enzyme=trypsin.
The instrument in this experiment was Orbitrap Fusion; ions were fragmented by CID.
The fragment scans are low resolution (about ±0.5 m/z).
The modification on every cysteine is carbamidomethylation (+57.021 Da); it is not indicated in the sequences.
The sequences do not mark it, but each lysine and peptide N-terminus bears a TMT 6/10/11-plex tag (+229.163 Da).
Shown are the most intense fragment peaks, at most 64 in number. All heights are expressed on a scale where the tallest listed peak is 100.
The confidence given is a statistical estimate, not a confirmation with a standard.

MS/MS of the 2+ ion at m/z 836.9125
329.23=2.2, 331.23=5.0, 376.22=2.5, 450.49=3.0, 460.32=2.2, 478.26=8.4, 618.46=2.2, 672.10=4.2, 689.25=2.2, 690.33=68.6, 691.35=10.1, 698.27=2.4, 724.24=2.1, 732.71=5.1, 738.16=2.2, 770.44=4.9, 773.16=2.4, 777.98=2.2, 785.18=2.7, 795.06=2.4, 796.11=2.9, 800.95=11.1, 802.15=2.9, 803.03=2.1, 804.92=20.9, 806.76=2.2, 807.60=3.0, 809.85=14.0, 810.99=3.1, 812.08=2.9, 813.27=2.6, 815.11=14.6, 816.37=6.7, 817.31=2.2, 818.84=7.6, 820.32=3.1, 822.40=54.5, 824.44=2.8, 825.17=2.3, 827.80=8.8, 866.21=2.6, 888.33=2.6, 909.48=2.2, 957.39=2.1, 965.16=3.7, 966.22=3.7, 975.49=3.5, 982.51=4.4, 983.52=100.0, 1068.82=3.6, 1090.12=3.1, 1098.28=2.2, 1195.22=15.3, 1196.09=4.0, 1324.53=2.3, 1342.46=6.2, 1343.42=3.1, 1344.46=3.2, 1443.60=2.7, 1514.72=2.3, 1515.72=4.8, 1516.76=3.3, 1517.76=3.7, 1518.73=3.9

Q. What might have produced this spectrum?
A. TFPDPTSWYSSR (0.99)

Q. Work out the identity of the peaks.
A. 983.52 (y8) | 690.33 (b4) | 1195.22 (y10) | 691.35 (b4 13C) | 827.80 (precursor-H2O^2) | 478.26 (b2) | 1342.46 (y11) | 1196.09 (y10 13C) | 975.49 (b7) | 1343.42 (y11 13C) | 888.33 (b6) | 698.27 (y5) | 460.32 (b2-H2O) | 957.39 (b7-H2O)

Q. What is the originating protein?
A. Serine/threonine-protein kinase ATR (ATR, Q13535), residues 2443 to 2454.